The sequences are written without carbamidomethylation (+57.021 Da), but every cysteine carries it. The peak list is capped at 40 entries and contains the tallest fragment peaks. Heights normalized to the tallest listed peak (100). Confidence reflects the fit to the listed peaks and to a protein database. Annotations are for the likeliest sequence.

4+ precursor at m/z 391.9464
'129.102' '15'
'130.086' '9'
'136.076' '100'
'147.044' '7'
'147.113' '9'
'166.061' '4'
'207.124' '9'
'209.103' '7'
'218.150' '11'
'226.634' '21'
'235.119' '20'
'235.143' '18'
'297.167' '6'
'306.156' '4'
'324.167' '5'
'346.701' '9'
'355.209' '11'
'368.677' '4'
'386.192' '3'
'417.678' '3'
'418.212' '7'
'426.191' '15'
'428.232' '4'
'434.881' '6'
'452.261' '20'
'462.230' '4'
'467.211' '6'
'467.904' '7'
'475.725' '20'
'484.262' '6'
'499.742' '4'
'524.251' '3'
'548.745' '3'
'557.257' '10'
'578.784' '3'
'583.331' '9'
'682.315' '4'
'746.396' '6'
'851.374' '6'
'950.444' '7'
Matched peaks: 147.113 y1 +K, 218.150 y2 +A, 355.209 y3 +H, 452.261 y4 +P, 226.634 y4^2, 682.315 y6 +DD, 467.211 y8^2 +NH, 434.881 y12^3, 467.904 y13^3 +V, 746.396 b7, 499.742 b9^2 +HD, 557.257 b10^2 +D, 129.102 y1-H2O, 130.086 y1-NH3, 548.745 b10-NH3^2, 235.143 a2, 207.124 internal-PH-CO, 209.103 internal-HA, 235.119 internal-PH, 306.156 internal-PHA, 136.076 Y immonium
Proposed peptide: YVVRGGNHDDPHAK
Probability: 99%
Runners-up: n/a
Modifications: none; Elemental formula: C67H101N23O21; Calculated mass: 1563.7542 Da

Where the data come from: Digested with trypsin. Fragmentation: HCD; instrument: Orbitrap Exploris 480.